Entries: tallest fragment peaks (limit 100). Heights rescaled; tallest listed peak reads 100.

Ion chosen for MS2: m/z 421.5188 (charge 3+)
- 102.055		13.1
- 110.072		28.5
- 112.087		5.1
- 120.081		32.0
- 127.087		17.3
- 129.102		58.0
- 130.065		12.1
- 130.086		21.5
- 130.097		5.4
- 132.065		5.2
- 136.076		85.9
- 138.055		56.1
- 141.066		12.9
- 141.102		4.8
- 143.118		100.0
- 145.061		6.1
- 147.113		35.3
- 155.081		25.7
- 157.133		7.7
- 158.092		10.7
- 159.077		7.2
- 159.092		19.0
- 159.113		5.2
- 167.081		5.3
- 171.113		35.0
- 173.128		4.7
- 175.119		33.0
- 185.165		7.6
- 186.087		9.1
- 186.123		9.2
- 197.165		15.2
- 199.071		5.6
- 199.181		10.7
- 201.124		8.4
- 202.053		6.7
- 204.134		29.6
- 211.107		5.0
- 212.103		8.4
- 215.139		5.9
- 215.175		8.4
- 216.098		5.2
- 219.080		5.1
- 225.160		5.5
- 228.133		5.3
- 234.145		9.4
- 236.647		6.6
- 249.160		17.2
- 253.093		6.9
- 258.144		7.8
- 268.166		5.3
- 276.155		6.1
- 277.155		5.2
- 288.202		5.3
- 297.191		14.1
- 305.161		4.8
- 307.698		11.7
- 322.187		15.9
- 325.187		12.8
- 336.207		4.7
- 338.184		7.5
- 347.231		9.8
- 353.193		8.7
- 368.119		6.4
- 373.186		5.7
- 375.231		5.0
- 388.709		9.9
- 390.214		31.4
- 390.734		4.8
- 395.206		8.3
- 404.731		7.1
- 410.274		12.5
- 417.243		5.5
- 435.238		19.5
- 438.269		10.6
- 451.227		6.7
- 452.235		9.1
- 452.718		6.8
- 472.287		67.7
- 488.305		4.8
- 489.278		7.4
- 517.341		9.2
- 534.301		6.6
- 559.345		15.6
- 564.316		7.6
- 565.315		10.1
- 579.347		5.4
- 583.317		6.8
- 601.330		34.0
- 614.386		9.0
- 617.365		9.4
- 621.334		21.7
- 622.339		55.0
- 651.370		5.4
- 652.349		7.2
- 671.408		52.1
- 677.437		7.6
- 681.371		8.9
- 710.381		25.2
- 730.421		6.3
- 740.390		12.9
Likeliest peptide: NEDDHYVWGK (99%)
Modified residues: none; Monoisotopic mass: 1261.5364 Da; Mass error: -1.4 ppm; Matched intensity: 25%; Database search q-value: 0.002; Taxon: Drosophila melanogaster; Order not fixed by the main ion series: N1-D3
Assignments:
ion	m/z
immonium Y	136.076
y1-H2O	129.102
y1	147.113
y3	390.214
y2	204.134
immonium H	110.072
y1-NH3	130.086
immonium W	159.092
immonium E	102.055
y2-H2O	186.123
y6++	395.206
y4	489.278
y5	652.349
y7++	452.718
y3-NH3	373.186
a2	216.098

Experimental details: The sample originates from Drosophila melanogaster. Proteins were proteolysed with trypsin. Mass spectrometer: Q Exactive. Fragmentation method: HCD.